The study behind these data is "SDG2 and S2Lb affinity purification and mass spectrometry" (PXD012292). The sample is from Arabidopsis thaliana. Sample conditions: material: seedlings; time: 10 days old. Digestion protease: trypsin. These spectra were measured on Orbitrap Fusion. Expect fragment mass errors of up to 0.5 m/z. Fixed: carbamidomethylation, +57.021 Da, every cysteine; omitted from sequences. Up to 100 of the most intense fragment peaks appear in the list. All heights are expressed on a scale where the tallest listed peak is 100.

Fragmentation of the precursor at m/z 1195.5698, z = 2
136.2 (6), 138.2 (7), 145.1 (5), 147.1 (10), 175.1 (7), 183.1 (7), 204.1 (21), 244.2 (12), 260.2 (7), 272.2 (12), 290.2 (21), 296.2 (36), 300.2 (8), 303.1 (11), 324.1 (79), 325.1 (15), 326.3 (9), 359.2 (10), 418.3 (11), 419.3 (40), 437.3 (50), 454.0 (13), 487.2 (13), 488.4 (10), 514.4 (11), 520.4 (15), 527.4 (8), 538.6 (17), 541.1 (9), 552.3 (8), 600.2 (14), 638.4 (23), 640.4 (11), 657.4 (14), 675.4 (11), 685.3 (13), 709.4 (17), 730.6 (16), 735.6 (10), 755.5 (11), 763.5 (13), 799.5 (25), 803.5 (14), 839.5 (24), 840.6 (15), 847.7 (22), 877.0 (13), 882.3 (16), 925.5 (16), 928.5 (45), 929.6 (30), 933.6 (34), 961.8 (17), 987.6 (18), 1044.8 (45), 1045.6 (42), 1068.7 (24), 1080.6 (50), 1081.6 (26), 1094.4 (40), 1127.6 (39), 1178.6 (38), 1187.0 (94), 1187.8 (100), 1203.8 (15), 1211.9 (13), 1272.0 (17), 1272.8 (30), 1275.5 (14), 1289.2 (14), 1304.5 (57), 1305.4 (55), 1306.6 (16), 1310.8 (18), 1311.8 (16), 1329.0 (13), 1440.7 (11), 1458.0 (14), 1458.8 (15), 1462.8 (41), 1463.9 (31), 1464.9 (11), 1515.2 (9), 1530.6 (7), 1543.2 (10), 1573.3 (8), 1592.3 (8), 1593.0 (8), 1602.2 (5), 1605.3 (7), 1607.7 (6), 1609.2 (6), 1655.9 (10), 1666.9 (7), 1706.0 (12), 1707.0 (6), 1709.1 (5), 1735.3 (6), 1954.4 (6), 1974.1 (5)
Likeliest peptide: HWITFNEPWVFSHAGYDVGK
Conf.: 0.99
Close rivals: -
Modified residues: none
Chemical formula: C115H152N28O29
Theoretical neutral mass: 2389.1280 Da
Share of listed intensity explained: 44%
Cleavages seen: 13 of 19
Observed mass: 2389.125 Da
Annotated peaks: 136.2 immonium Y, 147.1 y1, 296.2 a2, 303.1 y3, 324.1 b2, 418.3 y4, 419.3 b3-H2O, 437.3 b3, 520.4 b4-H2O, 541.1 y10(2+), 638.4 y6, 657.4 a5, 685.3 b5, 709.4 y7, 799.5 b6, 877.0 b14(2+), 928.5 b7, 929.6 b7 iso1, 933.6 y9, 1044.8 b17(2+), 1080.6 y10, 1081.6 y10 iso1, 1094.4 b18(2+), 1187.0 precursor-H2O(2+), 1310.8 b10, 1311.8 b10 iso1, 1440.7 b11-NH3, 1462.8 y13, 1463.9 y13 iso1, 1706.0 y15, 1707.0 y15 iso1